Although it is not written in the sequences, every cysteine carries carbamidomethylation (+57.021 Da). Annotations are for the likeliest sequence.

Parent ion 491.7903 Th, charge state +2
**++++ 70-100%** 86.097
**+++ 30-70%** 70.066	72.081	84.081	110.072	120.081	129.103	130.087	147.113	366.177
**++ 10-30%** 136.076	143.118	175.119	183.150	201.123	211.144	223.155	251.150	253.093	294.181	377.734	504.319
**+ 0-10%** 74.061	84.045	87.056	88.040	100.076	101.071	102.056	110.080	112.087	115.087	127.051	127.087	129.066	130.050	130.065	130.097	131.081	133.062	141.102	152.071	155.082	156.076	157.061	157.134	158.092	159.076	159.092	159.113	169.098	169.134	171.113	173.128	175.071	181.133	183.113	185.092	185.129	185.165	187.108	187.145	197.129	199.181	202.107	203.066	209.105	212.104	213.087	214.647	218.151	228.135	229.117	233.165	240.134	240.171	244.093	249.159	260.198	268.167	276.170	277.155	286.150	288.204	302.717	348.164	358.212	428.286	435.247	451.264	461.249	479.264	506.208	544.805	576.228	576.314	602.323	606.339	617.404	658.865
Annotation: 147.113 -> y1; 294.181 -> y2; 504.319 -> y4; 617.404 -> y5; 377.734 -> y6++; 435.247 -> y7++; 229.117 -> b2; 366.177 -> b3; 479.264 -> b4; 240.134 -> b4++; 576.314 -> b5; 129.103 -> y1-H2O; 130.087 -> y1-NH3; 276.170 -> y2-H2O; 277.155 -> y2-NH3; 348.164 -> b3-H2O; 461.249 -> b4-H2O; 201.123 -> a2; 451.264 -> a4; 183.150 -> int. IP-CO; 211.144 -> int. IP; 223.155 -> int. HI-CO; 251.150 -> int. HI; 253.093 -> int. N(deam)H; 358.212 -> int. PIF; 70.066 -> immonium P; 84.081 -> immonium K-NH3; 86.097 -> immonium L/I; 110.072 -> immonium H; 120.081 -> immonium F
Top hit: LN(deam)HIPIFK
Posterior probability: 99%
Mods: deamidation on N2; Formula: C48H75N11O11; Monoisotopic mass: 981.5648 Da; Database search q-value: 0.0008; Protein match: Phosphoenolpyruvate carboxykinase [GTP] (pck-1, O44906); Protein positions: 27-34; Species: Caenorhabditis elegans; Order not shown by the fragments: none

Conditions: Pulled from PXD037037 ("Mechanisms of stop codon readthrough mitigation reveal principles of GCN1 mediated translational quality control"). The study covers Caenorhabditis elegans and Homo sapiens. Proteolytic enzyme: trypsin. Fragment spectra were generated by HCD and measured on Q Exactive HF.